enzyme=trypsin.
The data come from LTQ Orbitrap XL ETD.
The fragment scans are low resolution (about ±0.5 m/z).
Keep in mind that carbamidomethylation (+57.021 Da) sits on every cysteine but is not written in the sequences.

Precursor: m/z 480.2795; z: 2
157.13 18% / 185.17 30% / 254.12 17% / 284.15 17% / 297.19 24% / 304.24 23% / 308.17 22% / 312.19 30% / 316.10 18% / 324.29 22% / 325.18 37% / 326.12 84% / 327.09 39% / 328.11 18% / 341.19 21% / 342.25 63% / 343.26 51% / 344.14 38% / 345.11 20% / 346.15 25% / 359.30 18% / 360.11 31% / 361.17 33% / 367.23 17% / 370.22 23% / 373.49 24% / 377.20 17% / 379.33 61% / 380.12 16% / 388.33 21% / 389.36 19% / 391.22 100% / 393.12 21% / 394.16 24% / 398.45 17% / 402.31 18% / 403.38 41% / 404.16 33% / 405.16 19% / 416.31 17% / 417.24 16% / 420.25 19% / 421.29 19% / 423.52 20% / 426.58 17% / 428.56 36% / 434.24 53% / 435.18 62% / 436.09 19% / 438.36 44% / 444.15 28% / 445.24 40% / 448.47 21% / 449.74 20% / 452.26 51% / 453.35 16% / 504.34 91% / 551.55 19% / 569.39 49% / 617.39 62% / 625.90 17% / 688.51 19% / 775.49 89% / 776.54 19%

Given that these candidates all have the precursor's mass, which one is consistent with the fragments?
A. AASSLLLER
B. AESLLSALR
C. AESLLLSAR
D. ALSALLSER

It is D, ALSALLSER. b and y ions with a match: 3 for A, 3 for B, 2 for C and 12 for D.

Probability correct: 0.99
Ions assigned: [(157.13, "a2 or y1-H2O"), (185.17, "b2"), (254.12, "b3-H2O"), (304.24, "y2"), (325.18, "b4-H2O"), (388.33, "y7++"), (391.22, "y3"), (504.34, "y4"), (569.39, "b6"), (617.39, "y5"), (688.51, "y6"), (775.49, "y7"), (776.54, "y7 M+1")]